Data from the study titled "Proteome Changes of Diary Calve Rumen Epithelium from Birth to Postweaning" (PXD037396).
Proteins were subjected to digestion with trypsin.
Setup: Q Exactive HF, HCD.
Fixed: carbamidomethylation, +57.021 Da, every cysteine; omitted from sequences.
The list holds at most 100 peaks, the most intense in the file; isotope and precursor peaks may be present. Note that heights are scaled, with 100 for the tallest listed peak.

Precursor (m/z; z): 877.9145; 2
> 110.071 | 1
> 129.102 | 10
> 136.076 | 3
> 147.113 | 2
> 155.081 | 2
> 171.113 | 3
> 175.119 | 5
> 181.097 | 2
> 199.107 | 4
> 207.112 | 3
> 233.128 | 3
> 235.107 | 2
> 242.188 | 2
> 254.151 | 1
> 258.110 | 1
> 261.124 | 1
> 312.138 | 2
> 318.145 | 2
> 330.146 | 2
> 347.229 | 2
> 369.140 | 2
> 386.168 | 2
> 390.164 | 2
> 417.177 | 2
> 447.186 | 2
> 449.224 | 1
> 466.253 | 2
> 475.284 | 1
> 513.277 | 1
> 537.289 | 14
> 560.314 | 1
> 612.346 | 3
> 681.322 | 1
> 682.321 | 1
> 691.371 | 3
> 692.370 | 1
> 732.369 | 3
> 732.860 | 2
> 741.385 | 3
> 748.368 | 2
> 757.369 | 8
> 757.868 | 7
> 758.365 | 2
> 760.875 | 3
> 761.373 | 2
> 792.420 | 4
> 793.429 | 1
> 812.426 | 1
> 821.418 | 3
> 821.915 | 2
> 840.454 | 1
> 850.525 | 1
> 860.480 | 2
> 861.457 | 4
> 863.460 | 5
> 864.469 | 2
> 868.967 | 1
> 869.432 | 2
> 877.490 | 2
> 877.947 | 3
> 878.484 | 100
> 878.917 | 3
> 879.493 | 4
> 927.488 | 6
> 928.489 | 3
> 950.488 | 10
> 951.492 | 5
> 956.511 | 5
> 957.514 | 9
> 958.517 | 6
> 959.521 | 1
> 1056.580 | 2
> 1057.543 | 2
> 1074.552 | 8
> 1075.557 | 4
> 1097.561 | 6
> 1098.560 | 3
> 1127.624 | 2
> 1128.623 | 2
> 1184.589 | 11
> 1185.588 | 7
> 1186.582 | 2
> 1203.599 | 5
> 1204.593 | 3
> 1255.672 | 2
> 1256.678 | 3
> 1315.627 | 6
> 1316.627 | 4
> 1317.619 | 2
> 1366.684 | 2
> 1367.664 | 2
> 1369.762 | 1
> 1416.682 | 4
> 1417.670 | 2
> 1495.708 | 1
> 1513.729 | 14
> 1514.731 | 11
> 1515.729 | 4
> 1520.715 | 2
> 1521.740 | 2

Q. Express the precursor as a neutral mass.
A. The calculation (m/z − 1.00728) × 2 returns 1753.814 Da.

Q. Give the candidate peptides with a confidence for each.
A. YAGPYEFSVEHQSLK
Confidence in the match: 90%

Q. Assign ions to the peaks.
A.
y1: 147.113
y3: 347.229
y4: 475.284
y5: 612.346
y6: 741.385
y7: 840.454
y8: 927.488
y9: 1074.552
y10: 1203.599
y11: 1366.684
y12^2: 732.369
y13: 1520.715
y13^2: 760.875
b2: 235.107
y1-H2O: 129.102
y9-NH3: 1057.543
a2: 207.112
internal GPY: 318.145
internal PYE: 390.164
internal GPYE: 447.186
imm. H: 110.071
imm. Y: 136.076
y13^2 iso1: 761.373
y8 iso1: 928.489
y9 iso1: 1075.557
y10 iso1: 1204.593
Another precursor seems to contribute: LKPTMSFSATSASSLAR (2+, m/z 877.96): y1 175.119, b2 242.188, y7 691.371, y8 792.420, y9 863.460, y10 950.488, y11 1097.561, y12 1184.589, y13 1315.627, y14 1416.682, y15 1513.729